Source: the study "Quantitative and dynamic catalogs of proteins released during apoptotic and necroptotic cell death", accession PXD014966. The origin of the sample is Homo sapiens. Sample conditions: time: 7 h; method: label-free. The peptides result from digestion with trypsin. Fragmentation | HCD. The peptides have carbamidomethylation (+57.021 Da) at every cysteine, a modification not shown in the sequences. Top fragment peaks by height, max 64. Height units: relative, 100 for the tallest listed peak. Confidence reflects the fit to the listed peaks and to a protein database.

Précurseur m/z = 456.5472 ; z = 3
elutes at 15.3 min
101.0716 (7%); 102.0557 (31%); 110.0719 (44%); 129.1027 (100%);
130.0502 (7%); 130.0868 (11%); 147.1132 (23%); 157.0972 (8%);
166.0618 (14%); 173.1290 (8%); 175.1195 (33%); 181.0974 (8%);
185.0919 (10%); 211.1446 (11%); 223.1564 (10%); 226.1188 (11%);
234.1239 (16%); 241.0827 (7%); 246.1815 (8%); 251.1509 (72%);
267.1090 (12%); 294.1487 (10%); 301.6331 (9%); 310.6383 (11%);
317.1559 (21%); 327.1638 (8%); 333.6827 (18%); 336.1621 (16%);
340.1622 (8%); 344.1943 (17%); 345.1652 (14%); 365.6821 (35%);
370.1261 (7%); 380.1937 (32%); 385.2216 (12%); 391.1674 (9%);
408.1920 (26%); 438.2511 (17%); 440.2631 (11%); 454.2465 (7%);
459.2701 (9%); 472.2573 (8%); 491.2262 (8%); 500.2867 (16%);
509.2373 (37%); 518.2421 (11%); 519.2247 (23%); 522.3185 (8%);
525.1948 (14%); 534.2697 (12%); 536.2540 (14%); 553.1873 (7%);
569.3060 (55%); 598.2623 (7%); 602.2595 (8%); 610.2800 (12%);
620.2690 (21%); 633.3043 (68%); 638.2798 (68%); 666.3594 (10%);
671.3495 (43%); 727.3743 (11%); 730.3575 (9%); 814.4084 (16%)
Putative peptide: LHEEEPPQNM(ox)K
Reliability: firm
Alternative assignments: none found
Mods: oxidation on M10
Explained intensity: 69%
Bonds covered: 9 of 10
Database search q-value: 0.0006
From protein: Eukaryotic translation initiation factor 2A (EIF2A, Q9BY44)
Residues: 461-471
Species: Homo sapiens
Explained peaks:
  147.11 y1 +K
  294.15 y2 +M(ox)
  408.19 y3 +N
  536.25 y4 +Q
  633.30 y5 +P
  317.16 y5++
  730.36 y6 +P
  365.68 y6++
  251.15 b2 +LH
  380.19 b3 +E
  509.24 b4 +E
  638.28 b5 +E
  129.10 y1-H2O
  130.09 y1-NH3
  344.19 y3-CH4SO
  391.17 y3-NH3
  518.24 y4-H2O
  519.22 y4-NH3
  569.31 y5-CH4SO
  666.36 y6-CH4SO
  333.68 y6-CH4SO++
  491.23 b4-H2O
  620.27 b5-H2O
  310.64 b5-H2O++
  602.26 b10-H2O++
  223.16 a2
  226.12 internal PQ
  267.11 internal HE
  340.16 internal PQN
  525.19 internal HEEE
  101.07 imm. Q
  102.06 imm. E
  110.07 imm. H